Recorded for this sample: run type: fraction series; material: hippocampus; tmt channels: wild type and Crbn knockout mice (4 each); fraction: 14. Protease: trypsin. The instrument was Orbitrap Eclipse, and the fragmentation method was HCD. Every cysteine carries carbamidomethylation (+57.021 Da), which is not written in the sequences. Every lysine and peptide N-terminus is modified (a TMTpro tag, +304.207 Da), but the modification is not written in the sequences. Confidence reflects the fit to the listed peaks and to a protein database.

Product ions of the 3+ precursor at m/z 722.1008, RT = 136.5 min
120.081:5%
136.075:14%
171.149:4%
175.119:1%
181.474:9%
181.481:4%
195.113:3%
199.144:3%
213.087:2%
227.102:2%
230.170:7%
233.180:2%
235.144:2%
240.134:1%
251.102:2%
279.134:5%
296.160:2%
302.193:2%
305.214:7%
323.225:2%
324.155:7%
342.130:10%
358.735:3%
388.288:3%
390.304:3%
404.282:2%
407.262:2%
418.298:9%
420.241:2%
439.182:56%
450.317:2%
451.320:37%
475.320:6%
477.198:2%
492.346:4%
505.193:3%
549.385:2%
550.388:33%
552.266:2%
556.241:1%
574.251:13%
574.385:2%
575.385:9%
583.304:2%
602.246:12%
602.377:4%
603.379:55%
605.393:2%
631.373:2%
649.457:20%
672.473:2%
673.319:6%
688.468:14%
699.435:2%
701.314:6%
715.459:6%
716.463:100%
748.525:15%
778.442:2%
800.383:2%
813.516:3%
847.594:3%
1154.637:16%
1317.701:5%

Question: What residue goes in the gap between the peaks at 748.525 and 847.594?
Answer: Observed difference: 99.069. Matching residue: valine (V). Residue mass: 99.068.

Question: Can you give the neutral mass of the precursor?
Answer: First m/z − 1.00728, then × 3: 2163.281 Da.

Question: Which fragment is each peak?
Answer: 451.32: y1, 550.39: y2, 649.46: y3, 748.53: y4, 847.59: y5, 418.30: b1, 475.32: b2, 603.38: b3, 716.46: b4, 813.52: b5, 1154.64: b8, 1317.70: b9, 699.44: b4-NH3, 390.30: a1, 575.39: a3, 688.47: a4, 171.15: int VV-CO, 195.11: int PP, 199.14: int VV, 227.10: int PE, 324.16: int PPE, 342.13: int PED, 439.18: int PPED, 505.19: int PEDY, 602.25: int PPEDY, 701.31: int PPEDYV, 136.08: Y immonium, 305.21: tag ion

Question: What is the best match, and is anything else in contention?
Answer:
1) LGQLPPEDYVVVVK [99%]

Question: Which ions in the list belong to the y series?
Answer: y1, y2, y3, y4 and y5.